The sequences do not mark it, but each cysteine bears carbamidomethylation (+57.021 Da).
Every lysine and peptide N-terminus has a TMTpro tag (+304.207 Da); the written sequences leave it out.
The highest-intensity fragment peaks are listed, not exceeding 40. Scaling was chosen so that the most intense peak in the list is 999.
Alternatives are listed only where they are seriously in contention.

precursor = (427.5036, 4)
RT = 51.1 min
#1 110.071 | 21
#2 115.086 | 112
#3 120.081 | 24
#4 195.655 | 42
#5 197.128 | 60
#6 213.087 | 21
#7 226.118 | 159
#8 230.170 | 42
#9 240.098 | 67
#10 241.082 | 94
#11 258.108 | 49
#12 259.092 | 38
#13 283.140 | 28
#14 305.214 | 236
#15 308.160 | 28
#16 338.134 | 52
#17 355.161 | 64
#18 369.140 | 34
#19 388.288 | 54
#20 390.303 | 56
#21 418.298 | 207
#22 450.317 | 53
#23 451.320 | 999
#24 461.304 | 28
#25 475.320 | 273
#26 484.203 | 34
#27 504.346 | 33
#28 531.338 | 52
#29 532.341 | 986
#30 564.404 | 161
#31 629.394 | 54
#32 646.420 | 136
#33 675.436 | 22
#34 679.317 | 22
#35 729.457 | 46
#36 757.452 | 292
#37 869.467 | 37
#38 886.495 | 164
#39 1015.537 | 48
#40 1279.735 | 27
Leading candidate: LGGPQEEQIK (very strong)
Error: -0.4 ppm | Matched intensity: 84% | Cleavages seen: 9 of 9 | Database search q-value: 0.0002 | From protein: Transaldolase (Taldo1, Q9EQS0) | Protein positions: 72-81 | Observed mass: 1705.985 Da | Order not shown by the fragments: none
Interpreted peaks: int(PQ) (226.118); int(QE-H2O) (240.098); int(EE-H2O) (241.082); int(QE) (258.108); int(EE) (259.092); int(GPQ) (283.140); whole tag (305.214); int(PQE) (355.161); a1 (390.303); b1 (418.298); y1 (451.320); b2 (475.320); int(PQEE) (484.203); a3 (504.346); b3 (532.341); y2 (564.404); b4 (629.394); y3-NH3 (675.436); a5 (729.457); b5 (757.452); b6-NH3 (869.467); b6 (886.495); b7 (1015.537)

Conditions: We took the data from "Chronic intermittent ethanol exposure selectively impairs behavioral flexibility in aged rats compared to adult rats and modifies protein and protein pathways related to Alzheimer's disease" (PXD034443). Origin (species): Rattus norvegicus. Recorded for this sample: material: hippocampus; time: young adult (8 weeks old at start); tmt mix: ethanol gavage and water gavage rats; fraction: 24. The digestion used trypsin. Source instrument: Q Exactive HF.